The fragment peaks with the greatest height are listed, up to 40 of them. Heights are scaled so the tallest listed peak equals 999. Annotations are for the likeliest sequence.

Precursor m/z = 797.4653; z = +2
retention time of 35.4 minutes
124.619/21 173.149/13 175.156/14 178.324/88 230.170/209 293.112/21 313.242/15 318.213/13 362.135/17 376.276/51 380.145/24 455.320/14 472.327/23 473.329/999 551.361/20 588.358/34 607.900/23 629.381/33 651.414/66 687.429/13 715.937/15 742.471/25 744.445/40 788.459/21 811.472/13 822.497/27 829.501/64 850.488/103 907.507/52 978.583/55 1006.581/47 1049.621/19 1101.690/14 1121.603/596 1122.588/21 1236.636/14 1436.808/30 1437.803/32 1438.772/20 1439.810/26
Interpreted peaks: 376.276 y_1, 473.329 y_2, 588.358 y_3, 687.429 y_4, 744.445 y_5, 1101.690 y_6, 551.361 y_6^2, 607.900 y_7^2, 651.414 y_8^2, 715.937 y_9^2, 293.112 b_2, 380.145 b_3, 850.488 b_5, 907.507 b_6, 1006.581 b_7, 1121.603 b_8, 455.320 y_2-18, 362.135 b_3-18, 822.497 a_5, 978.583 a_7, 788.459 precursor-18^2, 629.381 int(K(+229.16)GVD), 230.170 tag ion
Interpretation: YESLK(+229.16)GVDPK(+229.16) - near certain, 99%
Monoisotopic mass: 1592.9180 Da
Intensity explained: 85%
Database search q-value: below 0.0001
Source protein: Large ribosomal subunit protein eL29 (RPL29, P47914)
Precursor neutral mass: 1592.916 Da

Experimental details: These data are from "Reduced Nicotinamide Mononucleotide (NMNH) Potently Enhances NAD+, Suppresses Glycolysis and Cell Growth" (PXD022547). The specimen is from Homo sapiens. The sample: material: cultured cells. The digesting enzyme was trypsin. Mass spectrometer: Orbitrap Fusion Lumos. Fragmentation method: HCD.